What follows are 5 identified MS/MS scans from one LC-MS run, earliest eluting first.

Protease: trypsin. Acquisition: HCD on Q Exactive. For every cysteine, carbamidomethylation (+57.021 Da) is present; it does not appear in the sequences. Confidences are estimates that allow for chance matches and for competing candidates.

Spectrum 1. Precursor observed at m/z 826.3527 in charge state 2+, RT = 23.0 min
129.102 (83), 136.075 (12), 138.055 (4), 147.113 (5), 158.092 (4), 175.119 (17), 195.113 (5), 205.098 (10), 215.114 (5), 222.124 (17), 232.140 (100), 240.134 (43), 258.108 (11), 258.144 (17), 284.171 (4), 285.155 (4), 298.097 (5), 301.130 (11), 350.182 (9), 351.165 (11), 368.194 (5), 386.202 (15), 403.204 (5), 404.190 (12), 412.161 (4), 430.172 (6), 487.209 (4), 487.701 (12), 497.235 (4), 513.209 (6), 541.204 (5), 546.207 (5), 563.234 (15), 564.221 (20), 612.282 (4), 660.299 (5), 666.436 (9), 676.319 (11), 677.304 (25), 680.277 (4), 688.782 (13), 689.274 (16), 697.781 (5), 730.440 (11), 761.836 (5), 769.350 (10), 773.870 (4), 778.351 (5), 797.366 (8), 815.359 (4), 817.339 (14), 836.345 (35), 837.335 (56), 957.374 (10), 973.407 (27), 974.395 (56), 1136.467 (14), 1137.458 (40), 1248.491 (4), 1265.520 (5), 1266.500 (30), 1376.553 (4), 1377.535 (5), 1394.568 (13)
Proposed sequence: EKQEYHCICGN(deam)GR, 99%
Formula: C66H102N22O24S2; Monoisotopic mass: 1650.6879 Da
Interpreted peaks:
129.102 83 unassigned
136.075 12 Y immonium
138.055 4 unassigned
147.113 5 unassigned
158.092 4 y1-NH3
175.119 17 y1
195.113 5 unassigned
205.098 10 unassigned
215.114 5 y2-NH3
222.124 17 unassigned
232.140 100 y2
240.134 43 b2-H2O
258.108 11 internal QE
258.144 17 b2
284.171 4 unassigned
285.155 4 unassigned
298.097 5 internal HC
301.130 11 internal YH
350.182 9 unassigned
351.165 11 unassigned
368.194 5 b3-H2O
386.202 15 b3
403.204 5 unassigned
404.190 12 y4
412.161 4 internal EYH-H2O
430.172 6 internal EYH
487.209 4 unassigned
487.701 12 y8^2
497.235 4 b4-H2O
513.209 6 unassigned
541.204 5 unassigned
546.207 5 unassigned
563.234 15 unassigned
564.221 20 y5
612.282 4 unassigned
660.299 5 b5-H2O
666.436 9 unassigned
676.319 11 unassigned
677.304 25 y6
680.277 4 unassigned
688.782 13 y11-H2O^2
689.274 16 y11-NH3^2
697.781 5 y11^2
730.440 11 unassigned
761.836 5 y12^2
769.350 10 unassigned
773.870 4 unassigned
778.351 5 unassigned
797.366 8 b6-H2O
815.359 4 b6
817.339 14 precursor-H2O^2
836.345 35 unassigned
837.335 56 y7
957.374 10 unassigned
973.407 27 unassigned
974.395 56 y8
1136.467 14 unassigned
1137.458 40 y9
1248.491 4 unassigned
1265.520 5 unassigned
1266.500 30 y10
1376.553 4 y11-H2O
1377.535 5 y11-NH3
1394.568 13 y11

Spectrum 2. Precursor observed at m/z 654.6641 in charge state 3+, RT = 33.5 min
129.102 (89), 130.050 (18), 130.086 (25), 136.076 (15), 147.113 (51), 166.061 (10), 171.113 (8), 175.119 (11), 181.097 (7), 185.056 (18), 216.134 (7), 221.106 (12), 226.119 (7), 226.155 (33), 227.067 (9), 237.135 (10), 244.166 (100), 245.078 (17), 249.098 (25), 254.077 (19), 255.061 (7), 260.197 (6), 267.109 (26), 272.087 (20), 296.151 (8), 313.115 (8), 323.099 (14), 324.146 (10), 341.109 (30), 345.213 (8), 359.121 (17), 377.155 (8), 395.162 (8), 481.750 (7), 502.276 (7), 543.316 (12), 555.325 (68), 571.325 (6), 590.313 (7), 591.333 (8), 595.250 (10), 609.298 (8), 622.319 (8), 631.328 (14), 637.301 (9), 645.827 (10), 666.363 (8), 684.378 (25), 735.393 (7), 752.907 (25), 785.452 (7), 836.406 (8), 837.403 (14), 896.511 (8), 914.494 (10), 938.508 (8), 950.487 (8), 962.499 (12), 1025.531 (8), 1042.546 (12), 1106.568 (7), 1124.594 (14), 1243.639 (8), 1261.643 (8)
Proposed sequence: (ac)-DNSVHWERPQKPTTPK, 90%
Formula: C86H132N26O27; Monoisotopic mass: 1960.9755 Da
Interpreted peaks:
129.102 89 y1-H2O
130.050 18 a1
130.086 25 y1-NH3
136.076 15 unassigned
147.113 51 y1
166.061 10 unassigned
171.113 8 unassigned
175.119 11 unassigned
181.097 7 unassigned
185.056 18 unassigned
216.134 7 unassigned
221.106 12 unassigned
226.119 7 unassigned
226.155 33 y2-H2O
227.067 9 unassigned
237.135 10 unassigned
244.166 100 y2
245.078 17 unassigned
249.098 25 unassigned
254.077 19 b2-H2O
255.061 7 b2-NH3
260.197 6 unassigned
267.109 26 unassigned
272.087 20 b2
296.151 8 unassigned
313.115 8 unassigned
323.099 14 unassigned
324.146 10 unassigned
341.109 30 b3-H2O
345.213 8 y3
359.121 17 b3
377.155 8 unassigned
395.162 8 unassigned
481.750 7 unassigned
502.276 7 unassigned
543.316 12 y5
555.325 68 unassigned
571.325 6 unassigned
590.313 7 unassigned
591.333 8 y10^2
595.250 10 b5
609.298 8 unassigned
622.319 8 unassigned
631.328 14 unassigned
637.301 9 unassigned
645.827 10 unassigned
666.363 8 unassigned
684.378 25 y11^2
735.393 7 unassigned
752.907 25 y12^2
785.452 7 unassigned
836.406 8 unassigned
837.403 14 unassigned
896.511 8 y8
914.494 10 unassigned
938.508 8 unassigned
950.487 8 unassigned
962.499 12 unassigned
1025.531 8 unassigned
1042.546 12 unassigned
1106.568 7 unassigned
1124.594 14 unassigned
1243.639 8 unassigned
1261.643 8 unassigned

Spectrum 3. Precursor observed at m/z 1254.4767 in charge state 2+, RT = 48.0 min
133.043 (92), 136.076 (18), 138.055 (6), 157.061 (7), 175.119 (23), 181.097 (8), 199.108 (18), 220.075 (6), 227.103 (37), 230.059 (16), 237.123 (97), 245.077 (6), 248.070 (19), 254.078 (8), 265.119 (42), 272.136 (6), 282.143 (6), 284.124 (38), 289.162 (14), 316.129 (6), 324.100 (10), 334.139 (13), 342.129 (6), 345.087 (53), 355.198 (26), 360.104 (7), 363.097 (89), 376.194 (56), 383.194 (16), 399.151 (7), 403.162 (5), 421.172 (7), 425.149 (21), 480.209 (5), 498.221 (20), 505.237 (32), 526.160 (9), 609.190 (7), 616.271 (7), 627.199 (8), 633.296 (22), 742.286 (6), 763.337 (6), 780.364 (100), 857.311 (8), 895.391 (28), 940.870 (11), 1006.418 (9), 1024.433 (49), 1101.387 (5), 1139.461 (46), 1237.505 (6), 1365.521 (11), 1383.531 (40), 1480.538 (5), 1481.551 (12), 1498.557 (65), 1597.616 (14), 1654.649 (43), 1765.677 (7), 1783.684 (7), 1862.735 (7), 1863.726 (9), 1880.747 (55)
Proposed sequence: TYCSDPEGVDEDDEDFQESNR picked at isotope +1, 99%
Formula: C100H143N27O47S; Monoisotopic mass: 2505.9350 Da
Interpreted peaks:
133.043 92 C(cam) immonium
136.076 18 Y immonium
138.055 6 unassigned
157.061 7 unassigned
175.119 23 y1
181.097 8 unassigned
199.108 18 internal PE-CO
220.075 6 internal CS-CO
227.103 37 internal PE
230.059 16 internal CS-H2O
237.123 97 a2
245.077 6 internal DE
248.070 19 internal CS
254.078 8 unassigned
265.119 42 b2
272.136 6 y2-NH3
282.143 6 unassigned
284.124 38 internal PEG
289.162 14 y2
316.129 6 unassigned
324.100 10 internal YC
334.139 13 unassigned
342.129 6 internal DPE
345.087 53 internal CSD-H2O
355.198 26 unassigned
360.104 7 internal DED
363.097 89 internal CSD
376.194 56 y3
383.194 16 internal PEGV
399.151 7 internal DPEG
403.162 5 unassigned
421.172 7 unassigned
425.149 21 b3
480.209 5 unassigned
498.221 20 internal PEGVD
505.237 32 y4
526.160 9 internal YCSD
609.190 7 unassigned
616.271 7 y5-NH3
627.199 8 unassigned
633.296 22 y5
742.286 6 unassigned
763.337 6 y6-NH3
780.364 100 y6
857.311 8 unassigned
895.391 28 y7
940.870 11 y16^2
1006.418 9 y8-H2O
1024.433 49 y8
1101.387 5 unassigned
1139.461 46 y9
1237.505 6 unassigned
1365.521 11 y11-H2O
1383.531 40 y11
1480.538 5 y12-H2O
1481.551 12 y12-H2O M+1
1498.557 65 y12
1597.616 14 y13
1654.649 43 y14
1765.677 7 y15-H2O
1783.684 7 y15
1862.735 7 y16-H2O
1863.726 9 y16-NH3
1880.747 55 y16

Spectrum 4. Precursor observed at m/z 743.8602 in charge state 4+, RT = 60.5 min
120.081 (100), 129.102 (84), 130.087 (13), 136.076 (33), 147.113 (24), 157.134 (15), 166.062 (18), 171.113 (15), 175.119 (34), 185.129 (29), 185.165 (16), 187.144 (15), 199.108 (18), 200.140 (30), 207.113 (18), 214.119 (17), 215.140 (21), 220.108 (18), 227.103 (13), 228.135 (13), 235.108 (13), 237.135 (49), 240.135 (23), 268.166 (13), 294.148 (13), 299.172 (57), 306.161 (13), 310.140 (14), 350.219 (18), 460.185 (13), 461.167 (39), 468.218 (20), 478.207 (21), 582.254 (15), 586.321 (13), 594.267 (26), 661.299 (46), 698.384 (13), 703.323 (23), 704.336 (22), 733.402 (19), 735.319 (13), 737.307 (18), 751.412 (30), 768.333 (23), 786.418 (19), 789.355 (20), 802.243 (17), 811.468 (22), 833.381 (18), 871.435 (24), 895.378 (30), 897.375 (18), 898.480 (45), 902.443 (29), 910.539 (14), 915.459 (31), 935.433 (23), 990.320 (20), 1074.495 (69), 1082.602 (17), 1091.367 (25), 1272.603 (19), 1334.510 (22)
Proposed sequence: VHLGVSSAFLAVPTEKN(deam)EESHCVCGNK picked at isotope +2, 90%
Formula: C126H200N36O43S2; Monoisotopic mass: 2969.4011 Da
Interpreted peaks:
120.081 100 F immonium
129.102 84 y1-H2O
130.087 13 y1-NH3
136.076 33 unassigned
147.113 24 y1
157.134 15 unassigned
166.062 18 unassigned
171.113 15 unassigned
175.119 34 unassigned
185.129 29 unassigned
185.165 16 unassigned
187.144 15 unassigned
199.108 18 unassigned
200.140 30 unassigned
207.113 18 unassigned
214.119 17 unassigned
215.140 21 unassigned
220.108 18 unassigned
227.103 13 unassigned
228.135 13 unassigned
235.108 13 unassigned
237.135 49 b2
240.135 23 unassigned
268.166 13 internal AVP
294.148 13 unassigned
299.172 57 unassigned
306.161 13 unassigned
310.140 14 unassigned
350.219 18 b3
460.185 13 unassigned
461.167 39 unassigned
468.218 20 unassigned
478.207 21 y4
582.254 15 unassigned
586.321 13 unassigned
594.267 26 unassigned
661.299 46 unassigned
698.384 13 unassigned
703.323 23 unassigned
704.336 22 unassigned
733.402 19 b8-H2O
735.319 13 unassigned
737.307 18 y6
751.412 30 b8
768.333 23 unassigned
786.418 19 unassigned
789.355 20 unassigned
802.243 17 unassigned
811.468 22 unassigned
833.381 18 unassigned
871.435 24 unassigned
895.378 30 y15^2
897.375 18 unassigned
898.480 45 b9
902.443 29 unassigned
910.539 14 unassigned
915.459 31 unassigned
935.433 23 unassigned
990.320 20 unassigned
1074.495 69 unassigned
1082.602 17 b11
1091.367 25 unassigned
1272.603 19 unassigned
1334.510 22 y11

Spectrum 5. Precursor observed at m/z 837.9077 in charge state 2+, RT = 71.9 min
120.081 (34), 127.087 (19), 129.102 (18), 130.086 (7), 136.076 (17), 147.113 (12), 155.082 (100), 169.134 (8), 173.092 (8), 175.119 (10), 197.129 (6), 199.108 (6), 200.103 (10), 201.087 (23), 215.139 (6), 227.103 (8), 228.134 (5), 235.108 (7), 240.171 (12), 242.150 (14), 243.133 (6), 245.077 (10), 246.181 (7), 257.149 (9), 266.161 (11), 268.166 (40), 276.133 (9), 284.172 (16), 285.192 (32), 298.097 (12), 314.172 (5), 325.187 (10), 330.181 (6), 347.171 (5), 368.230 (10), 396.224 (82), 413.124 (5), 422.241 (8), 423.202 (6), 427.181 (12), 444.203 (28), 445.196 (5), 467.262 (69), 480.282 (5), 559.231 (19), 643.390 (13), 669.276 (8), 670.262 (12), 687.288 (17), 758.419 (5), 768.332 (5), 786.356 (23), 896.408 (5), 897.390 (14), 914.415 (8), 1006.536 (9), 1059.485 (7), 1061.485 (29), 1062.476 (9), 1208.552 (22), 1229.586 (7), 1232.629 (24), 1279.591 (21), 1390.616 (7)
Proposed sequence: (+26)-AGLQAFFQVQDCHK, 90%
Monoisotopic mass: 1673.7984 Da
Interpreted peaks:
120.081 34 F immonium
127.087 19 a2
129.102 18 y1-H2O
130.086 7 y1-NH3
136.076 17 unassigned
147.113 12 y1
155.082 100 b2
169.134 8 unassigned
173.092 8 unassigned
175.119 10 unassigned
197.129 6 unassigned
199.108 6 unassigned
200.103 10 internal QA
201.087 23 unassigned
215.139 6 unassigned
227.103 8 unassigned
228.134 5 internal QV
235.108 7 unassigned
240.171 12 a3
242.150 14 internal LQ
243.133 6 unassigned
245.077 10 unassigned
246.181 7 unassigned
257.149 9 unassigned
266.161 11 y2-H2O
268.166 40 b3
276.133 9 internal FQ
284.172 16 y2
285.192 32 unassigned
298.097 12 internal CH
314.172 5 unassigned
325.187 10 unassigned
330.181 6 unassigned
347.171 5 internal QAF
368.230 10 a4
396.224 82 b4
413.124 5 internal DCH
422.241 8 unassigned
423.202 6 internal FFQ
427.181 12 y3-NH3
444.203 28 y3
445.196 5 unassigned
467.262 69 b5
480.282 5 unassigned
559.231 19 y4
643.390 13 unassigned
669.276 8 y5-H2O
670.262 12 y5-NH3
687.288 17 y5
758.419 5 unassigned
768.332 5 unassigned
786.356 23 y6
896.408 5 y7-H2O
897.390 14 y7-NH3
914.415 8 y7
1006.536 9 unassigned
1059.485 7 unassigned
1061.485 29 y8
1062.476 9 unassigned
1208.552 22 y9
1229.586 7 unassigned
1232.629 24 unassigned
1279.591 21 y10
1390.616 7 y11-NH3